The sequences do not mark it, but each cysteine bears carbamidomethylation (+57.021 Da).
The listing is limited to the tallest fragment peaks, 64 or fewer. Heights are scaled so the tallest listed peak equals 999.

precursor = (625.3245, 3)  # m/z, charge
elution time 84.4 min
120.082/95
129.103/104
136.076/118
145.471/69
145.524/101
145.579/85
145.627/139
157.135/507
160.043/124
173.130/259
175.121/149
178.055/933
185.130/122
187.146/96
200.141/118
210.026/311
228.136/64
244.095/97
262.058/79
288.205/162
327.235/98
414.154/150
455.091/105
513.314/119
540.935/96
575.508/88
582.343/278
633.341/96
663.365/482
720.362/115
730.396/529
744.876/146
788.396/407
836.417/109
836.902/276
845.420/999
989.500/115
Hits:
1. ALNSM[+31.9898]GQDLERPLELR, probability 40%
2. something else, probability 60%
Measured neutral mass: 1872.952 Da
Fragment annotation:
157.14 a2
175.12 y1
185.13 b2
200.14 int LN-CO
228.14 int LN
244.10 int QD
288.21 y2
513.31 y8++
663.37 y11++
720.36 b13-H2O++
744.88 y12++
788.40 y13++
836.42 y14-H2O++
836.90 y14-NH3++
845.42 y14++

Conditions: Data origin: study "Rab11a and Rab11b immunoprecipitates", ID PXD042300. Material from Homo sapiens was analysed. HEK293T cells transiently transfected with 3xFLAG-RAB11A or -RAB11B; lysates immunoprecipitated with anti-FLAG M2 agarose; SDS-PAGE, Sypro Ruby stain, gel cut into bands; in-gel trypsin digestion, C18 desalting; LC-MS/MS on Q Exactive HF. Recorded for this sample: strain: HEK293T; material: cell lysate immunoprecipitate; genotype: transient overexpression of 3xFLAG-RAB11B; treatment: pull-down bait: FLAG-RAB11B; extract: anti-FLAG M2 immunoprecipitate, SDS-PAGE in-gel trypsin digest. The proteins were cleaved with trypsin. For these measurements the instrument was Q Exactive HF and fragmentation was done by HCD.